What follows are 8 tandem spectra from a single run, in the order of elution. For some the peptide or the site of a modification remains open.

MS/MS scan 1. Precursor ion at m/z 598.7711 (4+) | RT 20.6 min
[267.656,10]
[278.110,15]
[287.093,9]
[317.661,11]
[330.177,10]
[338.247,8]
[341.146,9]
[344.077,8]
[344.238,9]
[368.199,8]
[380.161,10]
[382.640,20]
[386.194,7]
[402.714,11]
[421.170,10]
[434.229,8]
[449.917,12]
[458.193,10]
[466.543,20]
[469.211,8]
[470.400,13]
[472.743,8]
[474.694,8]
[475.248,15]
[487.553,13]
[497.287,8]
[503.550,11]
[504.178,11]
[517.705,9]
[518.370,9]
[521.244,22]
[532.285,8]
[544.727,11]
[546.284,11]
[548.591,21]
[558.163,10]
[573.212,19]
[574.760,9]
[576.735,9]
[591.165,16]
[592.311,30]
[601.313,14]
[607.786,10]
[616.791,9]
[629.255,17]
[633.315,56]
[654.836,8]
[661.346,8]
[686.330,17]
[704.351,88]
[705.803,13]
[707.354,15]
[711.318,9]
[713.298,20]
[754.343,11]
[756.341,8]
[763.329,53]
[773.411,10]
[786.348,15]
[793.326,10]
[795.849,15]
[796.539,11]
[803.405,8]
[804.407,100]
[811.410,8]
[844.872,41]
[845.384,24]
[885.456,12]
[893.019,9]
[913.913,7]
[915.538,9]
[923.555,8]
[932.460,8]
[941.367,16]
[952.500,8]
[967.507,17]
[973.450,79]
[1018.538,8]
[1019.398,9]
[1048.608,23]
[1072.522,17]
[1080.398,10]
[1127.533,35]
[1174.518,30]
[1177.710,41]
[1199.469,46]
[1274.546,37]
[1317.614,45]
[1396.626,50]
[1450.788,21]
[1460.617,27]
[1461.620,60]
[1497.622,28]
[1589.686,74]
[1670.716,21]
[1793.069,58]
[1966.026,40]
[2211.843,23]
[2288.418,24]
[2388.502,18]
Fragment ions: -
Assignment: unassigned
Measured neutral mass: 2391.055 Da

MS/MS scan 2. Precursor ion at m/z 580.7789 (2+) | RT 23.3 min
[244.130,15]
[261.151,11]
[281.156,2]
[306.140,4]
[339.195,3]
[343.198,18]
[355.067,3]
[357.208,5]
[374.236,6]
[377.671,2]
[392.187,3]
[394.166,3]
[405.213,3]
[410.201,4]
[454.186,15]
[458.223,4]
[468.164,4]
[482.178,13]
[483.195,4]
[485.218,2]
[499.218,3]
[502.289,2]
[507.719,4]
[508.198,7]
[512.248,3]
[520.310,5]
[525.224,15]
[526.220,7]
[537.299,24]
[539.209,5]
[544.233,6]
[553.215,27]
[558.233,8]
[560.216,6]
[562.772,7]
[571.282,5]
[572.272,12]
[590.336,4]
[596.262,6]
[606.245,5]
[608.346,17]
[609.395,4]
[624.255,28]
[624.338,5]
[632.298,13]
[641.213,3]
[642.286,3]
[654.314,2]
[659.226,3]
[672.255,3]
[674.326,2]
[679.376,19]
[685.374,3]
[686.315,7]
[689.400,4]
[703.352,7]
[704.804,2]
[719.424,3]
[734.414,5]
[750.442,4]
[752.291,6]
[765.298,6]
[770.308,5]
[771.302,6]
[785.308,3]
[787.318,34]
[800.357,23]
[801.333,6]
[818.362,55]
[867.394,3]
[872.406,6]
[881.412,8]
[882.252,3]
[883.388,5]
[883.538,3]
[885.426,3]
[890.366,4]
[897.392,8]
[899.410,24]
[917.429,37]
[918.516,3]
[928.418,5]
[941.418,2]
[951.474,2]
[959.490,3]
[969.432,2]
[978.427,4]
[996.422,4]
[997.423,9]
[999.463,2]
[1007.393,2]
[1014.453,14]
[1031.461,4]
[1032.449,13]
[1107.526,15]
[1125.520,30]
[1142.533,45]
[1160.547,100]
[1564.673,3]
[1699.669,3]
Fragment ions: 244.130 is b(2), 261.151 is y(2), 343.198 is b(3), 357.208 is y(3)-NH3, 374.236 is y(3), 394.166 is b(7)++, 454.186 is a(4), 482.178 is b(4), 499.218 is b(9)-NH3++, 507.719 is b(9)++, 525.224 is a(5), 537.299 is y(4), 553.215 is b(5), 572.272 is prec-NH3++, 596.262 is a(6), 606.245 is b(6)-H2O, 608.346 is y(5), 624.255 is b(6), 679.376 is y(6), 770.308 is b(7)-NH3, 787.318 is b(7), 800.357 is y(7)-H2O, 801.333 is y(7)-NH3, 818.362 is y(7), 883.388 is b(8)-NH3, 899.410 is y(8)-H2O, 917.429 is y(8), 996.422 is b(9)-H2O, 997.423 is b(9)-NH3, 1014.453 is b(9), 1032.449 is y(9), 1160.547 is prec
Assignment: KDVDAAYLNK plus an aluminium ion in place of three protons (+23.958 Da), site not determined
Posterior probability: 0.90
Close rivals: -
Measured neutral mass: 1159.543 Da

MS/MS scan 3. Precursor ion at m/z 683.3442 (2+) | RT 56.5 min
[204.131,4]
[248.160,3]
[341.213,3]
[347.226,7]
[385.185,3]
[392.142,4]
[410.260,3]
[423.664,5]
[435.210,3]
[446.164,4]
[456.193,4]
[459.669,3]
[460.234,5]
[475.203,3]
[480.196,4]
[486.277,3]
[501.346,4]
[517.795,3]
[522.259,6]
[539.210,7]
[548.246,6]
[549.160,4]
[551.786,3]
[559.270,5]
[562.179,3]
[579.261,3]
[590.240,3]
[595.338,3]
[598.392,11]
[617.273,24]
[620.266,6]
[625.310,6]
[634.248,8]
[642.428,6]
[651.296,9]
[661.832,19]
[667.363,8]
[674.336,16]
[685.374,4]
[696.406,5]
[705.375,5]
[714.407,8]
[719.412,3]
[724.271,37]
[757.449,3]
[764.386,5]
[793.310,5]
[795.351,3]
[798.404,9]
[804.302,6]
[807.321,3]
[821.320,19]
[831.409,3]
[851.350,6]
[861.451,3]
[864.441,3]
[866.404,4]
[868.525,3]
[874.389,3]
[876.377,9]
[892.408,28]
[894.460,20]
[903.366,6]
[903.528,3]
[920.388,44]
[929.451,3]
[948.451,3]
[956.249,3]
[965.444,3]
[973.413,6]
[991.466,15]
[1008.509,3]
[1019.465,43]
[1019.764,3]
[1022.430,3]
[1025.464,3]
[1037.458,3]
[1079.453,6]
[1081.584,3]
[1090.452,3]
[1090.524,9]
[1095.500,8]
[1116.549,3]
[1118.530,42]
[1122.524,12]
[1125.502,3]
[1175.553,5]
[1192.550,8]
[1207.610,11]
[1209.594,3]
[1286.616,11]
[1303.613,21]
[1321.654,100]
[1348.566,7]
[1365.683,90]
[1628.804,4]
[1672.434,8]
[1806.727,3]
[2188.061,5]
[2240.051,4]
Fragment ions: 248.160 is y(2), 341.213 is b(3), 347.226 is y(3), 480.196 is b(4), 642.428 is y(6), 674.336 is prec-H2O++, 724.271 is b(6), 757.449 is y(7), 804.302 is b(7)-NH3, 821.320 is b(7), 903.366 is b(8)-NH3, 920.388 is b(8), 991.466 is a(9), 1019.465 is b(9), 1025.464 is y(9), 1090.524 is a(10), 1118.530 is b(10), 1365.683 is prec
Assignment: LLNDEDPVVVTK and an aluminium ion in place of three protons (+23.958 Da), position not fixed by the fragments
Posterior probability: 0.90
Close rivals: -
Measured neutral mass: 1364.674 Da

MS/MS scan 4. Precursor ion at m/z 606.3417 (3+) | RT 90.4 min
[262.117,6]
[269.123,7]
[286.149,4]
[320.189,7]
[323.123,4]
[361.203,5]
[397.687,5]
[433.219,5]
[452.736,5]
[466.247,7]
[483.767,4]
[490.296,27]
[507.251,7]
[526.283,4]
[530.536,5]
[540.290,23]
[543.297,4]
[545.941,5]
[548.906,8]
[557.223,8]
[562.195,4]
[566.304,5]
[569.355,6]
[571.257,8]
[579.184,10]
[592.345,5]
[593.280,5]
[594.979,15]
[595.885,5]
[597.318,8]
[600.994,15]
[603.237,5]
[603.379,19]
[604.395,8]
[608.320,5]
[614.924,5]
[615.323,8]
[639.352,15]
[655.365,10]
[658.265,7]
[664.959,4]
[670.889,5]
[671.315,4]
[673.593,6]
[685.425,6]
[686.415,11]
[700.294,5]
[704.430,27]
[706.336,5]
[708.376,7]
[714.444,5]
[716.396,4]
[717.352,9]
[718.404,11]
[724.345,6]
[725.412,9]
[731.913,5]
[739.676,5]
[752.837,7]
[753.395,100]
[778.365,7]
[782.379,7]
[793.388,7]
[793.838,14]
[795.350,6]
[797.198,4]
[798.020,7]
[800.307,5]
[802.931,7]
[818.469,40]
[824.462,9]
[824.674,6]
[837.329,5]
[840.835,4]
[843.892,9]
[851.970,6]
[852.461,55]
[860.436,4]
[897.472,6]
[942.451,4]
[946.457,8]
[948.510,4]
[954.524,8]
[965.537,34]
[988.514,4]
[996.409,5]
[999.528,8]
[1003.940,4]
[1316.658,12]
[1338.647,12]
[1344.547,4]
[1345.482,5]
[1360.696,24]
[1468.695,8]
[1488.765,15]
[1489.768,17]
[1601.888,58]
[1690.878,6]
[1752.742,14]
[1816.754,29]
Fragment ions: 490.296 is y(4), 540.290 is b(5), 603.379 is y(5), 639.352 is b(6), 686.415 is y(6)-H2O, 704.430 is y(6), 753.395 is b(7), 818.469 is y(7), 852.461 is b(8), 948.510 is y(8)-NH3, 965.537 is y(8), 999.528 is b(9)
Assignment: RKGT(-h2o)DVNVFNTILTTR
Posterior probability: 0.45
Close rivals: RKGTD(-h2o)VNVFNTILTTR [0.40]; something unlisted [0.15]
These differ only in where the modification sits.
Measured neutral mass: 1816.003 Da

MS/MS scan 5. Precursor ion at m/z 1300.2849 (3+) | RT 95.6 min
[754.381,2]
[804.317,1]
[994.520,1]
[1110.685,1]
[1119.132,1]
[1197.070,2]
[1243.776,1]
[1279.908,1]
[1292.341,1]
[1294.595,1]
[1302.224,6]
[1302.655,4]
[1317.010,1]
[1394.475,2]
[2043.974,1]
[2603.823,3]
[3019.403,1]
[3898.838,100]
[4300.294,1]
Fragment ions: 994.520 is y(9), 1294.595 is prec-NH3+++, 3898.838 is prec
Assignment: EAAAAEPPREN(deam)GLDEAGPGDETTGQEVIVIQDTGFSVK
Posterior probability: 0.30
Close rivals: EAAAAEPPRENGLDEAGPGDETTGQEVIVIQDTGFSVK at M+1 [0.05]; something unlisted [0.65]
Deamidation and a 13C precursor both add about 1 Da.
Measured neutral mass: 3897.833 Da

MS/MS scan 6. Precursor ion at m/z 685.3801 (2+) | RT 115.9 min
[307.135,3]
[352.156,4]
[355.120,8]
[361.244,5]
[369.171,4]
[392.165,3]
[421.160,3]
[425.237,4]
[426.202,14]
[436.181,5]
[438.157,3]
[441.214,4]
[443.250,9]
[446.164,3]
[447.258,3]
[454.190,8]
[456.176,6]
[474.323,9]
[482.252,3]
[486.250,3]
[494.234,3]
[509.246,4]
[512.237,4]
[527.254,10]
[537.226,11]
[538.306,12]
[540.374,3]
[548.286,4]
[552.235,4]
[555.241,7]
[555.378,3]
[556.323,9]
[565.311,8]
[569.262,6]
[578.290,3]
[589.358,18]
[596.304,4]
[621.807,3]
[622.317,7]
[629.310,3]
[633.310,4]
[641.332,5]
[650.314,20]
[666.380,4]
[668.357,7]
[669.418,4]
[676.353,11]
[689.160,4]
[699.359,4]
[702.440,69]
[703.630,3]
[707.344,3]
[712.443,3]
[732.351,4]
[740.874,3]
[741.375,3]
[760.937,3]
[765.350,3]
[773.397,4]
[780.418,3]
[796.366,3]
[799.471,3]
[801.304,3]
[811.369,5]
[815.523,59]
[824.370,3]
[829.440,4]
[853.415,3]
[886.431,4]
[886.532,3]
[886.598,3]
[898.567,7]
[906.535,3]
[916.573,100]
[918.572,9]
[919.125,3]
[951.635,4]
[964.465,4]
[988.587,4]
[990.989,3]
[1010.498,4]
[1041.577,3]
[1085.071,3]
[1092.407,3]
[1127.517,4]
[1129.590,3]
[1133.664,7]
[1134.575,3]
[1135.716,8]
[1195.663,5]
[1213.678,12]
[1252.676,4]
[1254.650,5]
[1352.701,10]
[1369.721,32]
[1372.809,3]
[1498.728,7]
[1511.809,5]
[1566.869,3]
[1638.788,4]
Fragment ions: 361.244 is y(3), 436.181 is b(5)-H2O, 443.250 is internal-TIID, 454.190 is b(5), 474.323 is y(4), 537.226 is b(6)-H2O, 555.241 is b(6), 589.358 is y(5), 650.314 is b(7)-H2O, 702.440 is y(6), 815.523 is y(7), 898.567 is y(8)-H2O, 916.573 is y(8), 1195.663 is y(11)-H2O, 1213.678 is y(11)
Assignment: GVD(-h2o)EATIIDILTK
Posterior probability: 0.55
Close rivals: GVDE(-h2o)ATIIDILTK [0.30]
These differ only in where the modification sits.
Measured neutral mass: 1368.746 Da

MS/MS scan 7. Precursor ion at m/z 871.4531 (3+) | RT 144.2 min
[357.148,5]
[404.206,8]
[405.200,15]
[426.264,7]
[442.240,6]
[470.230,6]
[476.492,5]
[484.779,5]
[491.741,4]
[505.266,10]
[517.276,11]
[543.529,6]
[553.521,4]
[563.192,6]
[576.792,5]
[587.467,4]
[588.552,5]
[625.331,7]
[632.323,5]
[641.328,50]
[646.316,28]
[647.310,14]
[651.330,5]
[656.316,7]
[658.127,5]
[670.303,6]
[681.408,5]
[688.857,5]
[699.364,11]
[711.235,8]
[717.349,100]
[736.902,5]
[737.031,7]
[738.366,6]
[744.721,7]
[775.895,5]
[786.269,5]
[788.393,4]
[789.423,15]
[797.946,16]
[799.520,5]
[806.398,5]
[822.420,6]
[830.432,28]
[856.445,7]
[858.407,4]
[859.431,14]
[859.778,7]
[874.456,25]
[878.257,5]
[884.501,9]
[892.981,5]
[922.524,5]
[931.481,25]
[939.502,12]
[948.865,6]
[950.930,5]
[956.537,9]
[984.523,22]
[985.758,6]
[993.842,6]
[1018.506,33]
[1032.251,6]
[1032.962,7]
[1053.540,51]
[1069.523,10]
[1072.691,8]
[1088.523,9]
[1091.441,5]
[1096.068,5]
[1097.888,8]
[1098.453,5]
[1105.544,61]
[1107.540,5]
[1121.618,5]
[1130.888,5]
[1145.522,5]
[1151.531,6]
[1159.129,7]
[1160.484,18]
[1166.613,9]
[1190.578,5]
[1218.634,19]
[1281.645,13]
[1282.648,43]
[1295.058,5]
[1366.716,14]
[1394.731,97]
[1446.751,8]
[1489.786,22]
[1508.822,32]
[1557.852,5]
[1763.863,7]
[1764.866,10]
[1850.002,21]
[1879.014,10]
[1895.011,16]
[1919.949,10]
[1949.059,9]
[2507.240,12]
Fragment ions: 517.276 is y(5), 625.331 is b(7), 632.323 is b(13)-H2O++, 641.328 is b(13)++, 646.316 is y(6), 688.857 is b(14)-H2O++, 717.349 is y(7), 789.423 is b(16)-NH3++, 830.432 is y(8), 931.481 is y(9), 939.502 is b(19)-H2O++, 1018.506 is y(10), 1053.540 is b(11), 1088.523 is y(11)-NH3, 1096.068 is b(22)-H2O++, 1105.544 is y(11), 1166.613 is b(12), 1218.634 is y(12), 1281.645 is b(13), 1394.731 is b(14), 1446.751 is y(14), 1489.786 is b(15)-H2O, 1879.014 is b(19)-NH3, 1949.059 is b(20)-H2O
Assignment: GGLRPGSLDAEIDLLSSTLAELN(deam)GGR
Posterior probability: 0.85
Close rivals: something unlisted [0.15]
Calculated mass: 2611.3453 Da
Explained intensity: 50%
Measured neutral mass: 2611.337 Da

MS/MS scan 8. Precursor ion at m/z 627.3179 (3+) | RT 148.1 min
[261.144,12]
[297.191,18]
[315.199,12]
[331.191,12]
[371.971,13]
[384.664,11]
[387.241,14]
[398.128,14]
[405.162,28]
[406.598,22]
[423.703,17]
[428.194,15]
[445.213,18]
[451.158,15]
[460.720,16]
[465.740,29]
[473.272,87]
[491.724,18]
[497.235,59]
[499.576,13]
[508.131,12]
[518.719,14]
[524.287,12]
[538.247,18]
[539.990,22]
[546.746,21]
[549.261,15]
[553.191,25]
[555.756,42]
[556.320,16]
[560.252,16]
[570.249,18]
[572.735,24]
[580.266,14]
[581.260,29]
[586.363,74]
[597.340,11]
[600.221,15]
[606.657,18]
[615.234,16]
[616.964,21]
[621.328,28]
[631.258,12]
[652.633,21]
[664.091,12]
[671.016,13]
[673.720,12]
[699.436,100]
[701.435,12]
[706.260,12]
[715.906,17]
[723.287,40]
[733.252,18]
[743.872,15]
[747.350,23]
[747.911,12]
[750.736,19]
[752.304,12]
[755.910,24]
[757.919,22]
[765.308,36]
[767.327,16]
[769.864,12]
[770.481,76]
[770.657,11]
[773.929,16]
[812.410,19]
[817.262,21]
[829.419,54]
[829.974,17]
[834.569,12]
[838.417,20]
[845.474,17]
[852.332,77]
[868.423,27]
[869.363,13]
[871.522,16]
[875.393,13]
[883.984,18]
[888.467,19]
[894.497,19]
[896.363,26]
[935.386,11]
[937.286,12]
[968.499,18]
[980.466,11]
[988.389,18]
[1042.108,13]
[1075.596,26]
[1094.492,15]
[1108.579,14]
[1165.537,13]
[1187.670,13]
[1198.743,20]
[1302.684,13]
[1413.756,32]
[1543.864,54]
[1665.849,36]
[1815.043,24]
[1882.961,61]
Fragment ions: 297.191 is y(3)-H2O, 315.199 is y(3), 473.272 is y(5), 581.260 is b(5), 586.363 is y(6), 621.328 is prec-H2O+++, 699.436 is y(7), 767.327 is b(7), 770.481 is y(8), 871.522 is y(9), 896.363 is b(8), 1665.849 is y(16)
Assignment: TLDNLADELTAILSAPAK plus an aluminium ion in place of three protons (+23.958 Da), site not determined
Posterior probability: 0.90
Close rivals: -
Measured neutral mass: 1878.932 Da

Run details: The origin of the sample is Homo sapiens. Experimental condition: material: esophageal biopsy. The protease used was trypsin. Spectra from timsTOF Pro 2.